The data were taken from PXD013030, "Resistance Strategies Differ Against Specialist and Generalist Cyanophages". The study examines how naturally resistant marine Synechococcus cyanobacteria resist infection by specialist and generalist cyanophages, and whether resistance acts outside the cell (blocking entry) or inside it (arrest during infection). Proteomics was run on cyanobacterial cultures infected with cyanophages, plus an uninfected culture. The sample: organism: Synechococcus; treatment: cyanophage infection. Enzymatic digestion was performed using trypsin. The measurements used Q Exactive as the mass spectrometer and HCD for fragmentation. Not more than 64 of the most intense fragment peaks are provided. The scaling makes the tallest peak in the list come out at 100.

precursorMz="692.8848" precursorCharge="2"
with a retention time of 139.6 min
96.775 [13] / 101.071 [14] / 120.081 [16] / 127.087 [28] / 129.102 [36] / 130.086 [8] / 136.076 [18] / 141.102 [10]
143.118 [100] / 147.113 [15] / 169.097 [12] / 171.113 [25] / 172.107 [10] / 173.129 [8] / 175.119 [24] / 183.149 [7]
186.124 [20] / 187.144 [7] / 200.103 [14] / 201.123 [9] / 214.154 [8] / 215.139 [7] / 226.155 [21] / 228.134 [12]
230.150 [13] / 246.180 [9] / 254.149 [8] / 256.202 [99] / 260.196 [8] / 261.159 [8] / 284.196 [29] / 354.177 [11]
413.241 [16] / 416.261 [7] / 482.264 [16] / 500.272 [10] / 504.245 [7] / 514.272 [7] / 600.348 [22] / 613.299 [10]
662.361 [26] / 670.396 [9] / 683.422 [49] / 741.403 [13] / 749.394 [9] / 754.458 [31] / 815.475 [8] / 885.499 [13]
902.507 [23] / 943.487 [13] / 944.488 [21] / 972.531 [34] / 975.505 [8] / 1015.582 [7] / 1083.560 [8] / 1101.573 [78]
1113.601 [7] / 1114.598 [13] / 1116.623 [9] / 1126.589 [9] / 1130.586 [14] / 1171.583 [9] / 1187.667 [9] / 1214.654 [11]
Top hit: [+57.0215]-LIESMAPGIIQR, probability 0.85
Elemental formula: C60H105N17O18S
Calculated monoisotopic mass: 1383.7544 Da
Precursor error: +0.5 ppm
Explained intensity: 52%
Bonds covered: 8 of 11
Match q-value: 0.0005
Measured neutral mass: 1383.755 Da
Order taken from the database: P7-I9, I10-Q11
Peak labels: a1 = 143.118, a2 = 256.202, y10 = 1101.573, y6 = 683.422, y9 = 972.531, y7 = 754.458, b2 = 284.196, b1 = 171.113, y1 = 175.119, b3 = 413.241, b4-H2O = 482.264, imm. Q = 101.071, y8 = 885.499, internal AP = 169.097, y11 = 1214.654, b4 = 500.272, b5-H2O = 613.299, internal AP-CO = 141.102, y10-H2O = 1083.560, y3 = 416.261